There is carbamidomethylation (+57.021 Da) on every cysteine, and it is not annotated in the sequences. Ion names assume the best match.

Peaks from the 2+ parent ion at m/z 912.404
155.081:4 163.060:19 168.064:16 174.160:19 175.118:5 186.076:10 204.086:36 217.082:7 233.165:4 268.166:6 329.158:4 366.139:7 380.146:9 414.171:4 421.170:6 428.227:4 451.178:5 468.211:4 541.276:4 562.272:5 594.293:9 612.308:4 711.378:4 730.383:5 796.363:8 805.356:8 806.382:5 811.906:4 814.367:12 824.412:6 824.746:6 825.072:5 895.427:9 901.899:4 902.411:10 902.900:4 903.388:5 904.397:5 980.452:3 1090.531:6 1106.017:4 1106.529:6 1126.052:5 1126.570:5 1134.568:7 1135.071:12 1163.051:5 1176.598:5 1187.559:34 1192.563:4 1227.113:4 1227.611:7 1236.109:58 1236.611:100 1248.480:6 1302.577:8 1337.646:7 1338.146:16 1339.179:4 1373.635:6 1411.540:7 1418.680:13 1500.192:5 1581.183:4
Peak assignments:
y1 175.118
b2 217.082
b3 380.146
b4 451.178
y4 562.272
y9++ 594.293
y6 805.356
parent-H2O++ 903.388
y8 1090.531
y9 1187.559
y10 1302.577
y11 1373.635
Leading candidate: SEYAADPWVQDQMQR (99%)
Mods: none | Matched intensity: 17% | Cleavages seen: 9 of 14 | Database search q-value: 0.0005 | Observed mass: 1822.793 Da | Cleavage: one end was not made by the enzyme

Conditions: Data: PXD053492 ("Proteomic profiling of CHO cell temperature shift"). Source species: Cricetulus griseus. Sample conditions: strain: CHO-K1 (monoclonal antibody producing); material: cells; medium: SFM-II; treatment: temperature shift to 31 °C. Peptides were generated by digestion with trypsin. Acquisition details: instrument Orbitrap Eclipse, fragmentation HCD.